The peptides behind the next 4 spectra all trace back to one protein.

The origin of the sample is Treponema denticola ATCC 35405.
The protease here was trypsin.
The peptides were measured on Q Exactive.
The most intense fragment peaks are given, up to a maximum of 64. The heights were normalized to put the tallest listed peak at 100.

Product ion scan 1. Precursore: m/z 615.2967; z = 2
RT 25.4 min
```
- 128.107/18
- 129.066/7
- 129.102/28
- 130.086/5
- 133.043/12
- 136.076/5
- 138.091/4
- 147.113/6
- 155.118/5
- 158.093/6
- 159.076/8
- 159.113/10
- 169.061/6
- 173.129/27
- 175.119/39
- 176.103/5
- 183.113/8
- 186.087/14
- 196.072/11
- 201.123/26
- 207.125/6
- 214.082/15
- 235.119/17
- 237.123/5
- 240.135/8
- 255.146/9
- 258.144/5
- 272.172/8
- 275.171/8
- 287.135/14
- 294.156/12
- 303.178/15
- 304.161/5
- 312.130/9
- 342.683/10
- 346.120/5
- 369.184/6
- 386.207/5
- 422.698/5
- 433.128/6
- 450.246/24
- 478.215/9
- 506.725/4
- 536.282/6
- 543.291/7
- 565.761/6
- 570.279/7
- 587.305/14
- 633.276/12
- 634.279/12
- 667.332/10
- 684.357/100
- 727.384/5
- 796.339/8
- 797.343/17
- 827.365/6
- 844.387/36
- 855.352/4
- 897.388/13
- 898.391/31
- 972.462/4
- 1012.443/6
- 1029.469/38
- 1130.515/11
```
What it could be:
* VTGQC[Carbamidomethyl]PHFQR (99%)
Interpreted peaks: imm(C(cam)) at 133.043 | y1-NH3 at 158.093 | TG internal at 159.076 | a2 at 173.129 | y1 at 175.119 | b2-H2O at 183.113 | GQ internal at 186.087 | b2 at 201.123 | PH-CO internal at 207.125 | PH internal at 235.119 | b3-H2O at 240.135 | b3 at 258.144 | TGQ internal at 287.135 | y2 at 303.178 | y5++ at 342.683 | GQC[Carbamidomethyl] internal at 346.120 | b4 at 386.207 | y6++ at 422.698 | y3 at 450.246 | y7-NH3++ at 478.215 | y8-NH3++ at 506.725 | y9++ at 565.761 | y4-NH3 at 570.279 | y4 at 587.305 | y5-NH3 at 667.332 | y5 at 684.357 | y6-NH3 at 827.365 | y6 at 844.387 | y8-NH3 at 1012.443 | y8 at 1029.469 | y9 at 1130.515

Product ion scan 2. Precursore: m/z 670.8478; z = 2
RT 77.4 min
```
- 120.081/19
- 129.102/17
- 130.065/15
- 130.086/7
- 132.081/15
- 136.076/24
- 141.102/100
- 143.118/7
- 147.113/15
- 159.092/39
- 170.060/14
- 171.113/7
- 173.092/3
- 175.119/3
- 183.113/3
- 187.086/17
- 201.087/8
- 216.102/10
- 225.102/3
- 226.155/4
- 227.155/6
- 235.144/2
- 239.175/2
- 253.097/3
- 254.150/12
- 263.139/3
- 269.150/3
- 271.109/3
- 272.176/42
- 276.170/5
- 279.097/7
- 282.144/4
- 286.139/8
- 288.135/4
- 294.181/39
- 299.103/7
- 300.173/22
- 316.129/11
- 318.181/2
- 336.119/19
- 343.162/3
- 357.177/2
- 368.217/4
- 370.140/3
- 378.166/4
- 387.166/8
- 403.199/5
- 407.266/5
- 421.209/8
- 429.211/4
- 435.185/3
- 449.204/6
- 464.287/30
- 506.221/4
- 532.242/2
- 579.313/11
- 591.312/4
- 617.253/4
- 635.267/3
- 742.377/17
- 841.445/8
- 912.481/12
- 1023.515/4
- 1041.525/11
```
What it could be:
* IWEAVYDGIFK (99%)
Interpreted peaks: imm(F) at 120.081 | y1-H2O at 129.102 | y1-NH3 at 130.086 | imm(Y) at 136.076 | AV-CO internal at 143.118 | y1 at 147.113 | imm(W) at 159.092 | AV internal at 171.113 | EA-CO internal at 173.092 | EA internal at 201.087 | VY-CO internal at 235.144 | VY internal at 263.139 | a2 at 272.176 | y2-H2O at 276.170 | YD internal at 279.097 | DGI internal at 286.139 | WE-CO internal at 288.135 | y2 at 294.181 | b2 at 300.173 | WE internal at 316.129 | GIF internal at 318.181 | YDG internal at 336.119 | VYD internal at 378.166 | WEA internal at 387.166 | y3 at 407.266 | b3 at 429.211 | VYDG internal at 435.185 | AVYD internal at 449.204 | y4 at 464.287 | y5 at 579.313 | y6 at 742.377 | y7 at 841.445 | y8 at 912.481 | y9-H2O at 1023.515 | y9 at 1041.525

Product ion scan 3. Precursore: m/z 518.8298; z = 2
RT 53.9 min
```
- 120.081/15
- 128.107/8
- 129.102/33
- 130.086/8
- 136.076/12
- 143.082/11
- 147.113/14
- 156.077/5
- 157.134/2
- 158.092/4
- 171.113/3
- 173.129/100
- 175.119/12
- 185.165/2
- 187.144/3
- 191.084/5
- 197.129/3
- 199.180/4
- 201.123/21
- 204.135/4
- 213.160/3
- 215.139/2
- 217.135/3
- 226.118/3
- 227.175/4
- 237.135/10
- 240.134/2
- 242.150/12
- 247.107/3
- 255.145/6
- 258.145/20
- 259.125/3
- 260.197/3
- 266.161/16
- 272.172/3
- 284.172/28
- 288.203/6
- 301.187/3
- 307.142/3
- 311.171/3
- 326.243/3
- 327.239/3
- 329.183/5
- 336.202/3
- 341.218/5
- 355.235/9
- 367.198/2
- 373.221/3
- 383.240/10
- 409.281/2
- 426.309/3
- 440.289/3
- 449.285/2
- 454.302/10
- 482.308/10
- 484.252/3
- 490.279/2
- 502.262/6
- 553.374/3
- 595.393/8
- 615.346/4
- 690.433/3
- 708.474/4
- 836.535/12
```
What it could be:
* SLGALIVVHK (99%)
Interpreted peaks: y1-H2O at 129.102 | y1-NH3 at 130.086 | y1 at 147.113 | LG internal at 171.113 | a2 at 173.129 | IV-CO internal at 185.165 | LI-CO internal at 199.180 | b2 at 201.123 | IV internal at 213.160 | LI internal at 227.175 | VH internal at 237.135 | b3-H2O at 240.134 | LGA internal at 242.150 | b3 at 258.145 | y2-H2O at 266.161 | y2 at 284.172 | a4 at 301.187 | b4-H2O at 311.171 | LIV internal at 326.243 | b4 at 329.183 | VVH internal at 336.202 | LGAL internal at 355.235 | y3 at 383.240 | IVVH internal at 449.285 | y4 at 482.308 | y5 at 595.393 | y6 at 708.474 | y8 at 836.535

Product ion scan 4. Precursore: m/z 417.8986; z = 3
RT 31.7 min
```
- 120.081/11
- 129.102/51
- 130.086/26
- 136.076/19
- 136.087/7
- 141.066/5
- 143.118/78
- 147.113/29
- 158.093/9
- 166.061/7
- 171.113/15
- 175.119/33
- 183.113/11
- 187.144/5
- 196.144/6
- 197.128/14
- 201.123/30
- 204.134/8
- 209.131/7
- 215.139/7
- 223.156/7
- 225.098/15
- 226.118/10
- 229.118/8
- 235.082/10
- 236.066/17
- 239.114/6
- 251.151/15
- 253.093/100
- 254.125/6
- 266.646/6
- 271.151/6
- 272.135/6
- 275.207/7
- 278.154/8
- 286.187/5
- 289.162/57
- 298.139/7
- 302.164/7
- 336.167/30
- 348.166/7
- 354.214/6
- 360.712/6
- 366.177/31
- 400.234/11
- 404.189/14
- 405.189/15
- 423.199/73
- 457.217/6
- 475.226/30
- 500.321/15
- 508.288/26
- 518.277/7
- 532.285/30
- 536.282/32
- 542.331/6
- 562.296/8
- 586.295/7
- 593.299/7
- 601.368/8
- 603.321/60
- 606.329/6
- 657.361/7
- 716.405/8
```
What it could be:
* DHIGLIADNRK (99%)
Interpreted peaks: y1-H2O at 129.102 | y1-NH3 at 130.086 | IG-CO internal at 143.118 | y1 at 147.113 | IG internal at 171.113 | y3++ at 209.131 | HI-CO internal at 223.156 | a2 at 225.098 | b2-H2O at 235.082 | HI internal at 251.151 | b2 at 253.093 | y4++ at 266.646 | NR internal at 271.151 | y2-NH3 at 286.187 | y5++ at 302.164 | b3-H2O at 348.166 | b3 at 366.177 | y3-NH3 at 400.234 | b4-H2O at 405.189 | b4 at 423.199 | ADNR internal at 457.217 | a5 at 508.288 | b5-H2O at 518.277 | y4 at 532.285 | b5 at 536.282 | y5-NH3 at 586.295 | y5 at 603.321 | y6 at 716.405

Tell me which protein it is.
AMP-binding enzyme family protein (TDE_1742, Q73LX0).

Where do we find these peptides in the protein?
DHIGLIADNRK (62-72), IWEAVYDGIFK (288-298), VTGQCPHFQR (328-337), SLGALIVVHK (542-551).

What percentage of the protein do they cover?
Sequence coverage: 42/641 residues, 7%.